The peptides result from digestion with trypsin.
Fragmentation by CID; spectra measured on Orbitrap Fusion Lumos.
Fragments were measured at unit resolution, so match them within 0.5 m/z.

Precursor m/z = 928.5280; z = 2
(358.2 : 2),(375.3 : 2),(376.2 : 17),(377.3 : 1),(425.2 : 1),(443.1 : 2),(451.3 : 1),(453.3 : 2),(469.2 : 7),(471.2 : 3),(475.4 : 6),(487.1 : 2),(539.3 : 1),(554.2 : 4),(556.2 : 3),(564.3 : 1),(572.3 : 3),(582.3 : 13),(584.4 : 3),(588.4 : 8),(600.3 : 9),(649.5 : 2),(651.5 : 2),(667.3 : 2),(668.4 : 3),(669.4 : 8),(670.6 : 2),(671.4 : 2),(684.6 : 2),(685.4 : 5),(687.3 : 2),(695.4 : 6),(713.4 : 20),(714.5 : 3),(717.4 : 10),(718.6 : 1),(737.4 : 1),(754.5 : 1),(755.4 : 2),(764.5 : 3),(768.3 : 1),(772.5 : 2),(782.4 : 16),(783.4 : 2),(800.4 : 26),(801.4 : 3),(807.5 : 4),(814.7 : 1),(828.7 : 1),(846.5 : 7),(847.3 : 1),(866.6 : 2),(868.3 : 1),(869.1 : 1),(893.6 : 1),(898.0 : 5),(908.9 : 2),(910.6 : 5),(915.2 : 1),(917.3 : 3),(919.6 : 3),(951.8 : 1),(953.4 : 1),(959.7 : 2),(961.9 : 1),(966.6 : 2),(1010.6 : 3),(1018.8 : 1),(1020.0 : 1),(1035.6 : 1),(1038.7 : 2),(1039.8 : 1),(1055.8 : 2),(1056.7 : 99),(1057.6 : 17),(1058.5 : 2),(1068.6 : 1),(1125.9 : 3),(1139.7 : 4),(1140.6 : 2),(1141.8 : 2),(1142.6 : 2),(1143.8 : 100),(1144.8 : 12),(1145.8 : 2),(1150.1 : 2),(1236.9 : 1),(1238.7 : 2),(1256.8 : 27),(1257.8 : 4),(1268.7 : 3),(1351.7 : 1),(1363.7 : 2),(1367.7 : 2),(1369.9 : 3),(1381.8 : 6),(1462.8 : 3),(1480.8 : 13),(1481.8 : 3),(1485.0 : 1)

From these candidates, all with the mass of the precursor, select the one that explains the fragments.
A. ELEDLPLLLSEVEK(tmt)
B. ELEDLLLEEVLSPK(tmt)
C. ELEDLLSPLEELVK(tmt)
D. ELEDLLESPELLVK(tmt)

ELEDLLSPLEELVK(tmt), listed as C.

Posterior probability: 99%
Matched peaks: y1 at 376.2, y1+i at 377.3, b4-H2O at 469.2, y2 at 475.4, a5 at 572.3, b5-H2O at 582.3, y3 at 588.4, b5 at 600.3, a6 at 685.4, b6-H2O at 695.4, b6 at 713.4, b6+i at 714.5, y4 at 717.4, y4+i at 718.6, b7-H2O at 782.4, b7-H2O+i at 783.4, b7 at 800.4, b7+i at 801.4, y12(2+) at 807.5, y5 at 846.5, y5+i at 847.3, parent-H2O(2+) at 919.6, b9 at 1010.6, y7-H2O at 1038.7, y7-H2O+i at 1039.8, y7 at 1056.7, y7+i at 1057.6, b10 at 1139.7, b10+i at 1140.6, y8 at 1143.8, y8+i at 1144.8, y9 at 1256.8, y9+i at 1257.8, b11 at 1268.7, y10 at 1369.9, b12 at 1381.8, b13-H2O at 1462.8, b13 at 1480.8, b13+i at 1481.8